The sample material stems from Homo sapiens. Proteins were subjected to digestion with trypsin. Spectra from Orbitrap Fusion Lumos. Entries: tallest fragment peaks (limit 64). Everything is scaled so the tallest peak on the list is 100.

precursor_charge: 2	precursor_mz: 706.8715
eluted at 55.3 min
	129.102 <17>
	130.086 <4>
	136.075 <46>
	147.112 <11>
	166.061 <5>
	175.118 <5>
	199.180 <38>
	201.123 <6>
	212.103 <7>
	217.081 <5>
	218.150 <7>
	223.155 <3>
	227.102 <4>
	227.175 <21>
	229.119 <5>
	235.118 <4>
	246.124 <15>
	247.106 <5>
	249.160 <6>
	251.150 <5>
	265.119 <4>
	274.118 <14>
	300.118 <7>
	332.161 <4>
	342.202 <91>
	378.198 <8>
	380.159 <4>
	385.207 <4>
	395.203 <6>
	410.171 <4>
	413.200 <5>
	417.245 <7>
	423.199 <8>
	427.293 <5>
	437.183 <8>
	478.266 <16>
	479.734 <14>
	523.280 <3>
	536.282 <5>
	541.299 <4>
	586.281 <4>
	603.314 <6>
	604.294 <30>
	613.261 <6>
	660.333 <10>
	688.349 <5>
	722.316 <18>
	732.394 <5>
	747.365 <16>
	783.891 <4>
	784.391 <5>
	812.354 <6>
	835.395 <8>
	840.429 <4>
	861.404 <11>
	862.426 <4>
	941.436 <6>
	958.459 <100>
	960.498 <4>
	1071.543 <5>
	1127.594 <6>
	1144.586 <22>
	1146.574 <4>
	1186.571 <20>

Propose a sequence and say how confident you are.
LLDLPNSGGEAQAK
Chance of being right: 0.99

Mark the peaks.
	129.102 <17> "y1-H2O"
	130.086 <4> "y1-NH3"
	136.075 <46> "none"
	147.112 <11> "y1"
	166.061 <5> "none"
	175.118 <5> "none"
	199.180 <38> "a2"
	201.123 <6> "y2-NH3"
	212.103 <7> "int PN"
	217.081 <5> "none"
	218.150 <7> "y2"
	223.155 <3> "none"
	227.102 <4> "none"
	227.175 <21> "b2"
	229.119 <5> "int LD"
	235.118 <4> "none"
	246.124 <15> "none"
	247.106 <5> "none"
	249.160 <6> "none"
	251.150 <5> "none"
	265.119 <4> "none"
	274.118 <14> "none"
	300.118 <7> "none"
	332.161 <4> "none"
	342.202 <91> "b3"
	378.198 <8> "none"
	380.159 <4> "none"
	385.207 <4> "none"
	395.203 <6> "none"
	410.171 <4> "none"
	413.200 <5> "none"
	417.245 <7> "y4"
	423.199 <8> "none"
	427.293 <5> "none"
	437.183 <8> "none"
	478.266 <16> "none"
	479.734 <14> "y10^2+"
	523.280 <3> "none"
	536.282 <5> "y11^2+"
	541.299 <4> "none"
	586.281 <4> "y6-NH3"
	603.314 <6> "y6"
	604.294 <30> "none"
	613.261 <6> "none"
	660.333 <10> "y7"
	688.349 <5> "none"
	722.316 <18> "none"
	732.394 <5> "none"
	747.365 <16> "y8"
	783.891 <4> "none"
	784.391 <5> "none"
	812.354 <6> "none"
	835.395 <8> "none"
	840.429 <4> "none"
	861.404 <11> "y9"
	862.426 <4> "none"
	941.436 <6> "y10-NH3"
	958.459 <100> "y10"
	960.498 <4> "none"
	1071.543 <5> "y11"
	1127.594 <6> "none"
	1144.586 <22> "none"
	1146.574 <4> "none"
	1186.571 <20> "y12"

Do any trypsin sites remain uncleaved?
No, none.

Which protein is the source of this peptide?
3-hydroxyacyl-CoA dehydrogenase type-2 (HSD17B10, Q99714), residues 39 to 52.

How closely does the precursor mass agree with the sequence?
The calculated m/z equals 706.8726; accordingly, the error equals -1.6 ppm.